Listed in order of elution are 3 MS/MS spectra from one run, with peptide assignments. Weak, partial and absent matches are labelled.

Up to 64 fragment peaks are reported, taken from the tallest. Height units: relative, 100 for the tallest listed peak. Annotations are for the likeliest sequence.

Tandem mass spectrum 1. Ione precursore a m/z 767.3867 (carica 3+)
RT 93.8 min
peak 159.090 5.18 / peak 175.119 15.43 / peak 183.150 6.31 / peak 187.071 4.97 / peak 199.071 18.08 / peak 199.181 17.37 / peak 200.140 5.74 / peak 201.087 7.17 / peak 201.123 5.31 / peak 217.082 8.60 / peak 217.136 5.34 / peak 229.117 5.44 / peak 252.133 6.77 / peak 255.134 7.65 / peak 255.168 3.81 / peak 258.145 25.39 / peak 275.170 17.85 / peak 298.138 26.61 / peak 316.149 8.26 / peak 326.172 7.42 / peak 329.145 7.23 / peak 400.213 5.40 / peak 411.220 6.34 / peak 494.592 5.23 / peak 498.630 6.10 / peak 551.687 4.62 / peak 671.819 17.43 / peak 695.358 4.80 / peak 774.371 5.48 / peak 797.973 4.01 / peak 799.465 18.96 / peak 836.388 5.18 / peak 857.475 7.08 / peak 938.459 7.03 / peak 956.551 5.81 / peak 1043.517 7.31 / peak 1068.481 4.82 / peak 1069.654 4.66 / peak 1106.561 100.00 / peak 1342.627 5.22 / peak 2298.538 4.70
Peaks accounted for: -
Putative peptide: no peptide assigned

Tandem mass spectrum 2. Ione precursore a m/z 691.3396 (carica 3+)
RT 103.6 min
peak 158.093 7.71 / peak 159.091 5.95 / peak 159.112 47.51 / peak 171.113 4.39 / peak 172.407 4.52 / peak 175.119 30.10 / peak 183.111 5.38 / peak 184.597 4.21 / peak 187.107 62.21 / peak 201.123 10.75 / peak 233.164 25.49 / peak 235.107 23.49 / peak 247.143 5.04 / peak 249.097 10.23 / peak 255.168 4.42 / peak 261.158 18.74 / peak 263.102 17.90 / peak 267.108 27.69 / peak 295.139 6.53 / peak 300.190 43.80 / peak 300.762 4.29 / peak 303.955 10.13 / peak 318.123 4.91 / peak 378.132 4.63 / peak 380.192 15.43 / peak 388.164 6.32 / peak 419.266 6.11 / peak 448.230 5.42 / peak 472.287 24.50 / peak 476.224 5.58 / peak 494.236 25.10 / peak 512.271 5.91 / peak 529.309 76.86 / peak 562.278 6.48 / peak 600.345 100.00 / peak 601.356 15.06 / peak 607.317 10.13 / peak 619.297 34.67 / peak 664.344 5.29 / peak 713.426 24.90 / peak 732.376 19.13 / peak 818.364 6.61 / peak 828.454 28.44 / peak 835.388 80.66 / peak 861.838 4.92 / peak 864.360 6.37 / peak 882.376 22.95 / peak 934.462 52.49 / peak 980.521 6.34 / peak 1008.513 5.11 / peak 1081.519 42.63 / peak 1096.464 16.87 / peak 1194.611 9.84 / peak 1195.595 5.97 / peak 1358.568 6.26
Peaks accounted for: -
Putative peptide: no confident match

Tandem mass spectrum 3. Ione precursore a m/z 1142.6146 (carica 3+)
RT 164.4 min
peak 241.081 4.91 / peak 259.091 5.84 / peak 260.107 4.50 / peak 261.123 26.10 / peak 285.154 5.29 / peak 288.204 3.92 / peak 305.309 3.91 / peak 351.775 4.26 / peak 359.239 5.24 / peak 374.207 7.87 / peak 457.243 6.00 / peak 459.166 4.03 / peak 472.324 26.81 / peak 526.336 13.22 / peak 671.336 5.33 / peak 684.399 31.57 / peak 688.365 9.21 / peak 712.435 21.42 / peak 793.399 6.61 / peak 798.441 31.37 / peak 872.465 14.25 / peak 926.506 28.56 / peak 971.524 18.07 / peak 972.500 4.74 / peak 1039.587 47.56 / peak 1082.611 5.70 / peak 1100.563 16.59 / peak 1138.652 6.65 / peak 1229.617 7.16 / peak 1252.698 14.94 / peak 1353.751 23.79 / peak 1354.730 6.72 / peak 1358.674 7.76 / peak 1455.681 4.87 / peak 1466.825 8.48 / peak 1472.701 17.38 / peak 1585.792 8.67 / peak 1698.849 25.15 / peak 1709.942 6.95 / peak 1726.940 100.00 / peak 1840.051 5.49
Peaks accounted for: -
Putative peptide: no peptide assigned

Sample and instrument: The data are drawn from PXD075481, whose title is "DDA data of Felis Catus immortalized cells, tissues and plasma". Taxon: Felis catus. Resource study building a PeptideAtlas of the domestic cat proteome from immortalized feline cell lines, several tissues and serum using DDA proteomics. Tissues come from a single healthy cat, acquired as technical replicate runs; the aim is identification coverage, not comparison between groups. The sample: material: brain tissue; health: healthy. The proteins had been digested by trypsin. The peptide ions were fragmented by HCD; the mass spectrometer was Q Exactive HF.